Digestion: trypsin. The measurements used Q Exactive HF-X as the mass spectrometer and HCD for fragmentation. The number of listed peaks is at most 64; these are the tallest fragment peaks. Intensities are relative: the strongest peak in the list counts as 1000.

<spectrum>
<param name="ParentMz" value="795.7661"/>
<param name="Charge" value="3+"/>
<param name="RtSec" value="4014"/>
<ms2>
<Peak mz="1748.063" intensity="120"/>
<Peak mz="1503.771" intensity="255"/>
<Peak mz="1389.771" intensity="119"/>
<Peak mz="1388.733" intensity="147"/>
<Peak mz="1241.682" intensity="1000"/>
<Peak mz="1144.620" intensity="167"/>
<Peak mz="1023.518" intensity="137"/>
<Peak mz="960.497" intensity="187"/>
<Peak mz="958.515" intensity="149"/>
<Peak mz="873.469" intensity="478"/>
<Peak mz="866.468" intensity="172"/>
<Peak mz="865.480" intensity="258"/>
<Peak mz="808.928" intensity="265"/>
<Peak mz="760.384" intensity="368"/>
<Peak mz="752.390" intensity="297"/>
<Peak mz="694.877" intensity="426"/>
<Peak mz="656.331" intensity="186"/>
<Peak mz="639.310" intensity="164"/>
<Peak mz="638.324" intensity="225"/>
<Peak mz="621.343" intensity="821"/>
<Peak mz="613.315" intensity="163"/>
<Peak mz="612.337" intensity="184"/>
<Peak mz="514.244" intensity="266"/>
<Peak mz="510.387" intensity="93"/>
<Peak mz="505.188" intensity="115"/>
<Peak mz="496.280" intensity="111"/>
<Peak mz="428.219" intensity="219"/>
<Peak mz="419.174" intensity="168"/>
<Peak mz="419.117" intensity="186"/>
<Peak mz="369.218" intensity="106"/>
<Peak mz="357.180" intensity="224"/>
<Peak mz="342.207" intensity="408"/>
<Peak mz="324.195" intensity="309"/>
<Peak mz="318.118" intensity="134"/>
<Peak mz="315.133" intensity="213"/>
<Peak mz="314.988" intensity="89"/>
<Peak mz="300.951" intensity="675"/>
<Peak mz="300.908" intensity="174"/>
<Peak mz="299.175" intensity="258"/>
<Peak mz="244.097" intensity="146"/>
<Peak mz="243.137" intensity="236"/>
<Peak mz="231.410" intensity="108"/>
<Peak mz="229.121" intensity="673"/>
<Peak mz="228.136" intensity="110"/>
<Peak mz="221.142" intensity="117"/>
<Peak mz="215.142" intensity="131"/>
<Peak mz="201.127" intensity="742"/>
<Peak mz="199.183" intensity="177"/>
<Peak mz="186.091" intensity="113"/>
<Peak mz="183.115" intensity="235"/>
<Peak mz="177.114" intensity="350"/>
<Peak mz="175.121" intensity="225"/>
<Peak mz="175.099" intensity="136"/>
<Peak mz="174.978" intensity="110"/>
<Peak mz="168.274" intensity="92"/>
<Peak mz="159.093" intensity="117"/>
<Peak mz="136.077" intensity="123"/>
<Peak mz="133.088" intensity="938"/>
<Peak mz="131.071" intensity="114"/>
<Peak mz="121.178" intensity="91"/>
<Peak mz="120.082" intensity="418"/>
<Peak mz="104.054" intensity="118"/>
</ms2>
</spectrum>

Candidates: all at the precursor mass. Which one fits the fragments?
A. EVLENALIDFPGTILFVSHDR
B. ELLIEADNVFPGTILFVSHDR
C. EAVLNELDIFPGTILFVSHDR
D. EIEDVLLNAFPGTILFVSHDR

A
Compare the matched b and y ions: 16 for A, 11 for B, 13 for C and 11 for D.

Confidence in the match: 0.99
Assignments:
mz,ion
175.121,y1
514.244,y4
613.315,y5
760.384,y6
873.469,y7
1144.620,y10
1241.682,y11
621.343,y11++
694.877,y12++
1503.771,y13
752.390,y13++
808.928,y14++
865.480,y15++
229.121,b2
342.207,b3
656.331,b6
612.337,y11-H2O++
324.195,b3-H2O
638.324,b6-H2O
639.310,b6-NH3
201.127,a2
186.091,int(NA)
215.142,int(TI)
243.137,int(LE)
244.097,int(EN)
299.175,int(NAL)
315.133,int(ENA)
357.180,int(LEN)
369.218,int(PGTI)
428.219,int(LENA)
120.082,F immonium